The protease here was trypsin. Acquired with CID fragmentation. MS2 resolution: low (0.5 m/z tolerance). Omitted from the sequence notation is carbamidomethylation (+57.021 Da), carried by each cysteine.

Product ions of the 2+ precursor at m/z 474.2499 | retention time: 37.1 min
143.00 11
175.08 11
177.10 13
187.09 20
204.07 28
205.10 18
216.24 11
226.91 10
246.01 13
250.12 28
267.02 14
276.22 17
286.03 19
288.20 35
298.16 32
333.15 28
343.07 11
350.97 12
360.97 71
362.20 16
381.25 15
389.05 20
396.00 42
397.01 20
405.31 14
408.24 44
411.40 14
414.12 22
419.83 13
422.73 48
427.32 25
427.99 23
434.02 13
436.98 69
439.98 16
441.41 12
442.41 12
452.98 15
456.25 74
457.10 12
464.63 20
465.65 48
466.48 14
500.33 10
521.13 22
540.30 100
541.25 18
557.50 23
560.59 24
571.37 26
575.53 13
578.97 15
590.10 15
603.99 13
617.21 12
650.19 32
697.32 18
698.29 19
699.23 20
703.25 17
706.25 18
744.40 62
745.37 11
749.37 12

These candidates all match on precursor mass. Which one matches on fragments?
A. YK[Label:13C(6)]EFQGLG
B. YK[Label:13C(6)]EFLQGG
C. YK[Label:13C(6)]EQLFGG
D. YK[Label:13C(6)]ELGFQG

Option D, YK[Label:13C(6)]ELGFQG. Matched b and y ions stand at 6 for A, 6 for B, 6 for C and 10 for D.

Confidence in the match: 0.99
What each peak is: 204.07 is y2 | 408.24 is y4 | 650.19 is y6 | 298.16 is b2 | 427.32 is b3 | 540.30 is b4 | 744.40 is b6 | 436.98 is b7²⁺ | 187.09 is y2-NH3 | 333.15 is y3-H2O | 541.25 is b4 13C | 745.37 is b6 13C